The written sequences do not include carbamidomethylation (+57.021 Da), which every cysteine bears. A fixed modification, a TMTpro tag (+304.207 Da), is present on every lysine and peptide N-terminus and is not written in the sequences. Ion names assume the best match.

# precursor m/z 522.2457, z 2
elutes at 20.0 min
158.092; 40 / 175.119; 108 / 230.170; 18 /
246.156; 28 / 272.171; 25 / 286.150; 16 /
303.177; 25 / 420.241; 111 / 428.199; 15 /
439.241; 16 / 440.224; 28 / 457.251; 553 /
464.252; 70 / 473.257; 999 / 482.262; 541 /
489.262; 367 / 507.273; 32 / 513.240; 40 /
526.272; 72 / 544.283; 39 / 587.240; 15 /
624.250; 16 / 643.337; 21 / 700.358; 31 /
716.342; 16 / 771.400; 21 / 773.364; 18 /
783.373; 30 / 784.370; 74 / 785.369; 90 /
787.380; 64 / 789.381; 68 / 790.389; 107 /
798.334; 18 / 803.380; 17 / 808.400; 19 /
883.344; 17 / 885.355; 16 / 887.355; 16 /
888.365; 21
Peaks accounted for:
p-H3PO4++: 473.257
y5+: 457.251
b2-H3PO4+: 489.262
b1+: 420.241
y1+: 175.119
y6-H3PO4+: 526.272
y1-NH3+: 158.092
p-H2O++: 513.240
b5-H3PO4+: 700.358
y5-NH3+: 440.224
y2+: 246.156
y3+: 303.177
b6-H3PO4+: 771.400
b4-H3PO4+: 643.337
b5+: 798.334
y3-NH3+: 286.150
y6+: 624.250
b2+: 587.240
ID: DS(ph)PGGAR (almost certain, 99%)
Modifications: phosphorylation on S2
Monoisotopic mass: 1042.4769 Da
Error: -0.1 ppm
Bond coverage: 5 of 6
Protein's organism: Homo sapiens
Observed mass: 1042.477 Da
Order not shown by the fragments: P3-G4

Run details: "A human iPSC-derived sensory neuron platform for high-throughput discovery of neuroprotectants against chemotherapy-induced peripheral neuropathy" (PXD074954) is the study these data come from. Species: Homo sapiens. Conditions of this sample: run type: fraction series; extract: Fe-NTA phosphopeptide enrichment; fraction: 17. The peptides result from digestion with trypsin. MS instrument: Orbitrap Ascend | fragmentation: HCD.